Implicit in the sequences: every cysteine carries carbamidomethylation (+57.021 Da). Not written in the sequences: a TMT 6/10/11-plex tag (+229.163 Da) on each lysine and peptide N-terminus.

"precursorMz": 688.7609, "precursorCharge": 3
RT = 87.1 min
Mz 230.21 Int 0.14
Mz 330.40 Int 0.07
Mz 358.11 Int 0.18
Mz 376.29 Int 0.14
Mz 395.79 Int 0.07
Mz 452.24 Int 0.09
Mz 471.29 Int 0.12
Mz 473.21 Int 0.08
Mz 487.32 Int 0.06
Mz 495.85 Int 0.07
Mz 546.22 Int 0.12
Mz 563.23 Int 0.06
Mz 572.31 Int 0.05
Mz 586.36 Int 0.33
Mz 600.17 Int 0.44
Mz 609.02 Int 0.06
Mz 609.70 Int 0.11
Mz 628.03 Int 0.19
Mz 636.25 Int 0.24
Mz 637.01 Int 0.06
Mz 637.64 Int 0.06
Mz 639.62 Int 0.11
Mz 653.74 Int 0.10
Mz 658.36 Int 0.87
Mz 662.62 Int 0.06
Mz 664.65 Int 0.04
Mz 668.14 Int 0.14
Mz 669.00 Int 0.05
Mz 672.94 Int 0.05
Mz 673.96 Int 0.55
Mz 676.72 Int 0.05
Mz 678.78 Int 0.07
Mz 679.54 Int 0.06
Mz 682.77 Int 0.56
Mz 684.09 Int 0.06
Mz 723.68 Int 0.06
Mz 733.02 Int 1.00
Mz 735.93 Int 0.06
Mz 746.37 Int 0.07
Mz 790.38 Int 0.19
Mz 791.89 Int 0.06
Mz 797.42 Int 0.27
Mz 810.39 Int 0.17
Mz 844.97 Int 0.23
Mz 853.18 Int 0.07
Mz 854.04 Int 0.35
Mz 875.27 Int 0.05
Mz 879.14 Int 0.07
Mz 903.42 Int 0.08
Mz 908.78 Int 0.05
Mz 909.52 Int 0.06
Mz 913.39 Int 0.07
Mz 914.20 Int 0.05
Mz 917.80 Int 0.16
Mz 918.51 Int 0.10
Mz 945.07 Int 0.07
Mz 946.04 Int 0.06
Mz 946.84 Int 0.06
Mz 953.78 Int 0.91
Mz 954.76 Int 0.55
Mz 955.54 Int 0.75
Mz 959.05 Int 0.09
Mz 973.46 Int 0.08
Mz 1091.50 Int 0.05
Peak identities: 376.29 = y1 +K; 790.38 = y3 +GK; 395.79 = y3++; 903.42 = y4 +L; 452.24 = y4++; 495.85 = y5++ +S; 1091.50 = y6 +T; 546.22 = y6++; 628.03 = y7++ +Y; 733.02 = y9++ +PI; 797.42 = y10++ +E; 854.04 = y11++ +L; 358.11 = b1 +Q; 471.29 = b2 +L; 600.17 = b3 +E; 810.39 = b5 +PI; 973.46 = b6 +Y; 487.32 = b6++; 844.97 = b11++ or y11-H2O++; 682.77 = parent-H2O+++
Shortlist: {"QLEPIYTSLGKK": "99%"}
Modified residues: only the fixed ones
Calculated monoisotopic mass: 2063.2599 Da
Error: +0.5 ppm
Protein's organism: Mus musculus
Observed mass: 2063.261 Da

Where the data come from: Material from Mus musculus was analysed. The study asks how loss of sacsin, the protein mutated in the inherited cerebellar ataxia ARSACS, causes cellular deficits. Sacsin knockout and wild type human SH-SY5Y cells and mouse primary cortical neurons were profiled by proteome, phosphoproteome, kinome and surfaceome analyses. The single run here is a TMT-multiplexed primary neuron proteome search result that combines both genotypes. Digestion protease: trypsin. Dissociation method: CID. Expect fragment mass errors of up to 0.5 m/z.